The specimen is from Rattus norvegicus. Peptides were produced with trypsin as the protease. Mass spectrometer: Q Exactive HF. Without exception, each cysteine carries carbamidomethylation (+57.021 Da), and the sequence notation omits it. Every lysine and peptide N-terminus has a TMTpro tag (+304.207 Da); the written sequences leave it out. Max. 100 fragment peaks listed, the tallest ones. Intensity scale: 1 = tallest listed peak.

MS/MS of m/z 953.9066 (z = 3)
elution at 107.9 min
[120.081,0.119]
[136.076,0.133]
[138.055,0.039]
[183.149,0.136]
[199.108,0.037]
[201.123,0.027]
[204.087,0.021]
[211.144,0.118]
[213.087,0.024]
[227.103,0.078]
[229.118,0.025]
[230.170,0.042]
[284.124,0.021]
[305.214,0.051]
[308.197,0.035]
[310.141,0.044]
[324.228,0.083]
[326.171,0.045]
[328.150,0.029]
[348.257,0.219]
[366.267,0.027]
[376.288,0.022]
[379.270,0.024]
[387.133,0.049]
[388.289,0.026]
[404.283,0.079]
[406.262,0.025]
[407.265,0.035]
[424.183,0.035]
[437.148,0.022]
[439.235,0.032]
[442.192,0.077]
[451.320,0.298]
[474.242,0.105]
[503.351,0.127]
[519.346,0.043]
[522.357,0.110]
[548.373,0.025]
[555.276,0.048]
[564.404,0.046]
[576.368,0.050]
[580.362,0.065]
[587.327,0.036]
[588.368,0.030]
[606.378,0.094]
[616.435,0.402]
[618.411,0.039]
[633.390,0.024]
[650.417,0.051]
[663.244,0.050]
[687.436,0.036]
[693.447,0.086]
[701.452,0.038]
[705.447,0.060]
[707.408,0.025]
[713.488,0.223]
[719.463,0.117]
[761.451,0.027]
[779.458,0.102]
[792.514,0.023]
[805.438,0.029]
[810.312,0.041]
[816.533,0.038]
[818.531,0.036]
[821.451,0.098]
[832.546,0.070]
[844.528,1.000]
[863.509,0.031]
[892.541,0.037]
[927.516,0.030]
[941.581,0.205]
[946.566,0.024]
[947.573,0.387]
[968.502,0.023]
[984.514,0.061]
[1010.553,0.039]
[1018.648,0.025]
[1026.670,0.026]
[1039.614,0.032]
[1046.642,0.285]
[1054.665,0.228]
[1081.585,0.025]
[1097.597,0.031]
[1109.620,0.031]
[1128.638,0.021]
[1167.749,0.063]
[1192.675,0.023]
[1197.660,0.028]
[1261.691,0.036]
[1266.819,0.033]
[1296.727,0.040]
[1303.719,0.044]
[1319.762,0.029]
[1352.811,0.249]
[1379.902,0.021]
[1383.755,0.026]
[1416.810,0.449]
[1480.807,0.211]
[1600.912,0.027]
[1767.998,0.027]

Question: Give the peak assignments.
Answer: 844.528 (b5), 1416.810 (y10-64), 616.435 (b3), 451.320 (y1), 1054.665 (b7), 713.488 (b4), 1480.807 (y10), 941.581 (b6), 503.351 (b2), 693.447 (y3), 324.228 (int. PIL), 404.283 (b1), 580.362 (y2), 1167.749 (b8), 305.214 (cleaved tag), 1010.553 (y6-64), 816.533 (a5), 308.197 (int. LPP), 407.265 (int. VLPP), 1266.819 (b9), 439.235 (int. LPMP), 1109.620 (y7-64), 927.516 (y5), 1319.762 (y9-64), 1026.670 (a7), 1383.755 (y9), 376.288 (a1), 1379.902 (b10)

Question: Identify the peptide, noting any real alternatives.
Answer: VVLPMPILVLPPIVM[Oxidation]SM[Oxidation]LEK (prob. 0.99)